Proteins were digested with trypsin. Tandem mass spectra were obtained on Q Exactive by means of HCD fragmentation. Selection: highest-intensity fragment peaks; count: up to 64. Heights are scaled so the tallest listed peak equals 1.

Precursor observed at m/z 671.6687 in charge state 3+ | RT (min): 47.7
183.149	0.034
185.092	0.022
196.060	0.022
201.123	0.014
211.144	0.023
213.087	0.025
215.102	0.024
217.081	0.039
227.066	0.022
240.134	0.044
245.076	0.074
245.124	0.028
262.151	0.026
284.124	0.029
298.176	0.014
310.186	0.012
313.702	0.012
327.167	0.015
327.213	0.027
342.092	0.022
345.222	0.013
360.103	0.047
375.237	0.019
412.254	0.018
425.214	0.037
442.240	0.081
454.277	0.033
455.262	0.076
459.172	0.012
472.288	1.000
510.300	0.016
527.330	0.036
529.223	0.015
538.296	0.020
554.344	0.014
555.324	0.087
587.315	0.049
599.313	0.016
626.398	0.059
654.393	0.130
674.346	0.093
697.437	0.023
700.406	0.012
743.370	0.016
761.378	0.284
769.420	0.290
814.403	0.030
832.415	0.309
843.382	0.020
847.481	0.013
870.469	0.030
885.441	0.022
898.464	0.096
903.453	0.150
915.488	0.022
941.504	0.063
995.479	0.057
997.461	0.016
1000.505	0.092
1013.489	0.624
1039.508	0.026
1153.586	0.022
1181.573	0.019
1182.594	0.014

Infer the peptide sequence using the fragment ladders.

With a charge of 3+, the precursor at m/z 671.6687 amounts to 2011.984 Da as a neutral molecule.

y series | from C-terminus | start H2O + H+ (19.018):
y2 262.151: +243.133 = tentatively D + K, or R + S, order unknown
y3 375.237: +113.086 = L/I
y4 472.288: +97.051 = P
y5 587.315: +115.027 = D
y6 674.346: +87.031 = S
y7 761.378: +87.032 = S
y8 832.415: +71.037 = A
y9 903.453: +71.038 = A
y10 1000.505: +97.052 = P
From: last y ion; to: whole peptide (MH+); difference: 1012.49 = a gap of unknown composition

b fragments, read from the N-terminus, starting with one proton (1.007):
b(n) 327.213: +326.206 = a gap of unknown composition
b(n) 442.240: +115.027 = D
b(n) 555.324: +113.084 = L/I
b(n) 654.393: +99.069 = V
b(n) 769.420: +115.027 = D
b(n) 898.464: +129.044 = E
b(n) 1013.489: +115.025 = D
b(n) 1181.573: +168.084 = tentatively A + P, order unknown

Reading, N- to C-terminus: {326.206}DLVDEDPAASSDPL{243.133} (unresolved stretches are given as masses). L stands for leucine or isoleucine, which have the same mass.

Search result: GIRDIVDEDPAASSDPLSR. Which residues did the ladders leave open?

326.206 Da is GIR, whose residues add up to 326.207.
243.133 Da is SR, whose residues add up to 243.133.
Peptide mass: 2011.981 Da (calculated).

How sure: 99%
Explained peaks: y4+ = 472.288 | b9+ = 1013.489 | y8+ = 832.415 | b7+ = 769.420 | y7+ = 761.378 | y9+ = 903.453 | b6+ = 654.393 | b8+ = 898.464 | y6+ = 674.346 | y10+ = 1000.505 | b5+ = 555.324 | b4+ = 442.240 | y4-NH3+ = 455.262 | internal-DE = 245.076 | a6+ = 626.398 | b9-H2O+ = 995.479 | y5+ = 587.315 | internal-DED = 360.103 | internal-PAA = 240.134 | internal-DE-CO = 217.081 | b4-NH3+ = 425.214 | a5+ = 527.330 | internal-PL-CO = 183.149 | y4-H2O+ = 454.277 | a8+ = 870.469 | y8-H2O+ = 814.403 | internal-DPA = 284.124 | y2-NH3+ = 245.124 | b3+ = 327.213 | y2+ = 262.151 | internal-DP = 213.087 | internal-VD = 215.102 | internal-PL = 211.144 | a11+ = 1153.586 | internal-DED-H2O = 342.092 | internal-DP-CO = 185.092 | y9-H2O+ = 885.441 | internal-DE-H2O = 227.066 | b5-NH3+ = 538.296 | b11+ = 1181.573 | y3+ = 375.237 | y7-H2O+ = 743.370 | internal-PAAS = 327.167 | internal-PAASSD = 529.223 | internal-PLS = 298.176 | internal-LS = 201.123 | internal-VDED = 459.172 | b3-NH3+ = 310.186